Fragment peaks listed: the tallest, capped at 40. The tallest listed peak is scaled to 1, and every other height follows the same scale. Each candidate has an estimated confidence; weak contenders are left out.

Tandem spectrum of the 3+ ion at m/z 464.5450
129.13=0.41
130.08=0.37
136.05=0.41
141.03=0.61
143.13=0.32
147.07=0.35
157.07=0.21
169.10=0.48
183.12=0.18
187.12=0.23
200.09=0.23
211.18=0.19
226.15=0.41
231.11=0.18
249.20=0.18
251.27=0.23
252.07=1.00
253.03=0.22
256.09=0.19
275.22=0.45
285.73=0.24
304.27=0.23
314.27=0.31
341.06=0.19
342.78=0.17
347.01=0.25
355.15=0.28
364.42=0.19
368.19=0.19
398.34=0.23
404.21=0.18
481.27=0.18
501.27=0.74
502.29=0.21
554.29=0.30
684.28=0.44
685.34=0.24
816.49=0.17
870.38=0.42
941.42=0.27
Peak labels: 147.07 = y1, 275.22 = y3, 404.21 = y4, 501.27 = y5, 251.27 = y5++, 143.13 = b2, 256.09 = b3, 481.27 = b6, 129.13 = y1-H2O, 200.09 = y2-H2O, 285.73 = y6-H3PO4++, 314.27 = y7-H3PO4++, 342.78 = y8-H3PO4++, 941.42 = y11-H3PO4, 502.29 = y5 isotope
Candidates:
1. AALPAGEGGS(ph)PEGAK, secure, 99%
Molecular formula: C55H91N16O24P; Calculated monoisotopic mass: 1390.6130 Da; Error: +0.1 ppm; Matched intensity: 36%; Backbone bonds with an ion: 7 of 14

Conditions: The sample was prepared from Mus musculus. Acquisition was done on Orbitrap Fusion Lumos. Fragments were measured at unit resolution, so match them within 0.5 m/z.